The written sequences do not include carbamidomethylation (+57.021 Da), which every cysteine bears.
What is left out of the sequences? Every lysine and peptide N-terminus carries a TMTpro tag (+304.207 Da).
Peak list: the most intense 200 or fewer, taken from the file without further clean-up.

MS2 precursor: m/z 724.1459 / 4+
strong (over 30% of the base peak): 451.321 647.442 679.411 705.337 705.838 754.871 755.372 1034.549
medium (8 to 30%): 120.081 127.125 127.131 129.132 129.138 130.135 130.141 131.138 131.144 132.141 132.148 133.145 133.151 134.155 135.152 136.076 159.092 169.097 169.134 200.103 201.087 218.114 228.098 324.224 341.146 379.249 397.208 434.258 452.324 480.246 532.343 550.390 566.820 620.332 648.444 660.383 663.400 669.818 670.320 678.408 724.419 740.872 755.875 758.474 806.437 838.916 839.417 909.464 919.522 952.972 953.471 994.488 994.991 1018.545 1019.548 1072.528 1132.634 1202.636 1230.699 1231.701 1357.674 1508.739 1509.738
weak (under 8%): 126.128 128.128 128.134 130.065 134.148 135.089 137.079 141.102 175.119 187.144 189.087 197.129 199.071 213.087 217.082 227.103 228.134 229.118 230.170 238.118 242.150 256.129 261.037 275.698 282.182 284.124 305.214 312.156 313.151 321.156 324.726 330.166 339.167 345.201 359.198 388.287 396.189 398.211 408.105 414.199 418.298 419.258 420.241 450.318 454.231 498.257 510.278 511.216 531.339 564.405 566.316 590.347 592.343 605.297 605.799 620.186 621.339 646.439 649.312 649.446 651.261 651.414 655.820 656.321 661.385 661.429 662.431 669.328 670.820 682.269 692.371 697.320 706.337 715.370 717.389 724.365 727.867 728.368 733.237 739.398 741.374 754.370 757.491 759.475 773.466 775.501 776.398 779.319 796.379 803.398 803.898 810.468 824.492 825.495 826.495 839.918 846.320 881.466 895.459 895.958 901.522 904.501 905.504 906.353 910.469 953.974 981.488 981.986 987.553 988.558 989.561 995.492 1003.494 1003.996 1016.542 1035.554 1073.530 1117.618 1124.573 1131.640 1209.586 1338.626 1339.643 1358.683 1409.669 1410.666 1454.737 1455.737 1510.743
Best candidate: DNDFIYHEAVPALDTLQPVK (near certain)
Error: +0.9 ppm | Intensity explained: 59% | Protein match: Tyrosine-protein phosphatase non-receptor type 23 (Ptpn23, Q6PB44) | Position in protein: 315-334 | Order not fixed by the main ion series: N2-D3
Assigned peaks:
| m/z | ion |
|---|---|
| 120.081 | imm. F |
| 126.128 | reporter ion |
| 127.125 | reporter ion |
| 127.131 | reporter ion |
| 128.128 | reporter ion |
| 128.134 | reporter ion |
| 129.132 | reporter ion |
| 129.138 | reporter ion |
| 130.135 | reporter ion |
| 130.141 | reporter ion |
| 131.138 | reporter ion |
| 131.144 | reporter ion |
| 132.141 | reporter ion |
| 132.148 | reporter ion |
| 133.145 | reporter ion |
| 133.151 | reporter ion |
| 134.148 | reporter ion |
| 134.155 | reporter ion |
| 135.152 | reporter ion |
| 136.076 | imm. Y |
| 137.079 | imm. Y iso1 |
| 141.102 | int(PA-CO) |
| 169.097 | int(PA) |
| 169.134 | int(VP-CO) |
| 189.087 | int(DT-CO) |
| 197.129 | int(VP) |
| 199.071 | int(DT-H2O) |
| 201.087 | int(EA) |
| 217.082 | int(DT) |
| 229.118 | int(LD) |
| 242.150 | int(LQ) |
| 275.698 | y2++ |
| 282.182 | int(PAL) |
| 305.214 | cleaved tag |
| 312.156 | int(LDT-H2O) |
| 324.224 | y3++ |
| 324.726 | y3++ iso1 |
| 330.166 | int(LDT) |
| 397.208 | int(EAVP) |
| 398.211 | int(EAVP) iso1 |
| 420.241 | b1 |
| 451.321 | y1 |
| 452.324 | y1 iso1 |
| 498.257 | int(PALDT) |
| 550.390 | y2 |
| 605.297 | b7++ |
| 605.799 | b7++ iso1 |
| 647.442 | y3 |
| 648.444 | y3 iso1 |
| 649.312 | b3 |
| 649.446 | y3 iso2 |
| 669.818 | b8++ |
| 670.320 | b8++ iso1 |
| 670.820 | b8++ iso2 |
| 705.337 | b9++ |
| 705.838 | b9++ iso1 |
| 706.337 | b9++ iso2 |
| 754.871 | b10++ |
| 755.372 | b10++ iso1 |
| 755.875 | b10++ iso2 |
| 757.491 | y4-H2O |
| 758.474 | y4-NH3 |
| 759.475 | y4-NH3 iso1 |
| 775.501 | y4 |
| 796.379 | b4 |
| 803.398 | b11++ |
| 803.898 | b11++ iso1 |
| 838.916 | b12++ |
| 839.417 | b12++ iso1 |
| 839.918 | b12++ iso2 |
| 881.466 | a5 |
| 895.459 | b13++ |
| 895.958 | b13++ iso1 |
| 909.464 | b5 |
| 910.469 | b5 iso1 |
| 952.972 | b14++ |
| 953.471 | b14++ iso1 |
| 953.974 | b14++ iso2 |
| 994.488 | b15-H2O++ |
| 994.991 | b15-H2O++ iso1 |
| 995.492 | b15-H2O++ iso2 |
| 1003.494 | b15++ |
| 1003.996 | b15++ iso1 |
| 1072.528 | b6 |
| 1073.530 | b6 iso1 |
| 1209.586 | b7 |
| 1338.626 | b8 |
| 1409.669 | b9 |
| 1410.666 | b9 iso1 |
| 1508.739 | b10 |
| 1509.738 | b10 iso1 |
| 1510.743 | b10 iso2 |
Apparently also in the isolation window: EWPPPEDDQLPFGALR (3+, m/z 724.37): y1 175.119, b2 620.332, y6 660.383, b3 717.389, y7 773.466, y8 901.522, y12 1357.674, y13 1454.737

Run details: Taxonomy: Mus musculus. Experimental condition: extract: streptavidin-enriched biotinylated proteins; fraction: fraction 5. Proteins were cut into peptides with trypsin. Acquired with HCD fragmentation.